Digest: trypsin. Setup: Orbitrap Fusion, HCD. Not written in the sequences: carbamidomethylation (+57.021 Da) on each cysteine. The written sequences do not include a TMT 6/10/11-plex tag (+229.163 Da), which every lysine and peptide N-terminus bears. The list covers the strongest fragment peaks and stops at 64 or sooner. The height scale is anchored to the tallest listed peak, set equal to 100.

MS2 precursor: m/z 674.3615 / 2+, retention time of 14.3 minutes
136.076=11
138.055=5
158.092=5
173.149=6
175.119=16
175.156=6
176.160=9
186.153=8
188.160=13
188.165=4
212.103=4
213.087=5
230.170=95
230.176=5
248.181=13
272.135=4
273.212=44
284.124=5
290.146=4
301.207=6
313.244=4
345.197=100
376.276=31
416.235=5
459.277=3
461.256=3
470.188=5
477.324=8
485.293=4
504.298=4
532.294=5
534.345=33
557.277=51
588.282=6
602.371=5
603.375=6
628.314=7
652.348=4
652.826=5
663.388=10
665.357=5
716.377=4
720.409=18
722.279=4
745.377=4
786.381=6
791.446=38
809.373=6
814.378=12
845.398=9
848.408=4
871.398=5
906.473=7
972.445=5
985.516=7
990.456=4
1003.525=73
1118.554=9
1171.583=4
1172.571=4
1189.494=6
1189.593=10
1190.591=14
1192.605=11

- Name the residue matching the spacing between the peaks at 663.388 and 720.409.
  The spacing of 57.021 matches glycine (G), whose residue mass is 57.021.

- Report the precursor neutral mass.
  Using (m/z − 1.00728) × 2, the mass is 1346.708 Da.

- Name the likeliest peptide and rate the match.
  DPDAGEGTK, 99%

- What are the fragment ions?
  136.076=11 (none)
138.055=5 (none)
158.092=5 (none)
173.149=6 (none)
175.119=16 (none)
175.156=6 (none)
176.160=9 (none)
186.153=8 (none)
188.160=13 (none)
188.165=4 (none)
212.103=4 (none)
213.087=5 (int. PD)
230.170=95 (tag ion)
230.176=5 (none)
248.181=13 (none)
272.135=4 (none)
273.212=44 (none)
284.124=5 (int. PDA)
290.146=4 (none)
301.207=6 (none)
313.244=4 (none)
345.197=100 (b1)
376.276=31 (y1)
416.235=5 (none)
459.277=3 (none)
461.256=3 (none)
470.188=5 (int. PDAGE)
477.324=8 (y2)
485.293=4 (none)
504.298=4 (none)
532.294=5 (none)
534.345=33 (y3)
557.277=51 (b3)
588.282=6 (none)
602.371=5 (none)
603.375=6 (none)
628.314=7 (b4)
652.348=4 (none)
652.826=5 (none)
663.388=10 (y4)
665.357=5 (p-H2O^2+)
716.377=4 (none)
720.409=18 (y5)
722.279=4 (none)
745.377=4 (none)
786.381=6 (a6)
791.446=38 (y6)
809.373=6 (none)
814.378=12 (b6)
845.398=9 (none)
848.408=4 (none)
871.398=5 (b7)
906.473=7 (y7)
972.445=5 (b8)
985.516=7 (y8-H2O)
990.456=4 (none)
1003.525=73 (y8)
1118.554=9 (none)
1171.583=4 (none)
1172.571=4 (none)
1189.494=6 (none)
1189.593=10 (none)
1190.591=14 (none)
1192.605=11 (none)

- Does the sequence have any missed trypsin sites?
  No site was missed.

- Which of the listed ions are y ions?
  y1, y2, y3, y4, y5, y6, y7 and y8.